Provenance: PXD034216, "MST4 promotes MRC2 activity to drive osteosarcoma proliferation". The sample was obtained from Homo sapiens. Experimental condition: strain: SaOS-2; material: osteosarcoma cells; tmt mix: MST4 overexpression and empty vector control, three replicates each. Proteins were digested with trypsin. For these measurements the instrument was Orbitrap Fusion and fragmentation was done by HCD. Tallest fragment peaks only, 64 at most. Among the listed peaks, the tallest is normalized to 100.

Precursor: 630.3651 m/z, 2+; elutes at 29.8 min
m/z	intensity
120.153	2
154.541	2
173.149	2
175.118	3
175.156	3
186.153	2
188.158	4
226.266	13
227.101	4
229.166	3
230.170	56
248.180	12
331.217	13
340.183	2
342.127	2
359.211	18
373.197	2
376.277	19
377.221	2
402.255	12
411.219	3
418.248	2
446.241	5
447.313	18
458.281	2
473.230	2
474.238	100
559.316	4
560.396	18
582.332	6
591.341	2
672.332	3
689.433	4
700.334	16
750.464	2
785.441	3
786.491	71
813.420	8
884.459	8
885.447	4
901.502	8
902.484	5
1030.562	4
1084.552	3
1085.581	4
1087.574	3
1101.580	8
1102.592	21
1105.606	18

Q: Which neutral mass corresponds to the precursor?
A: Neutral mass = 2 × (m/z − 1.00728) = 1258.716 Da.

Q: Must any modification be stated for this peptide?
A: Yes. To report: a TMT 6/10/11-plex tag on the N-terminus and a TMT 6/10/11-plex tag on K7.

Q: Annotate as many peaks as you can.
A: y1 +K(+229.16) at 376.277, y2 +A at 447.313, y3 +L at 560.396, y4 +E at 689.433, y5 +P at 786.491, b1 +(+229.16)-E at 359.211, b2 +D at 474.238, b4 +PE at 700.334, b5 +L at 813.420, b6 +A at 884.459, a1 at 331.217, a2 at 446.241, internal PE at 227.101, internal DPE at 342.127, cleaved tag at 230.170

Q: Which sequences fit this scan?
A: (+229.16)-EDPELAK(+229.16) 0.99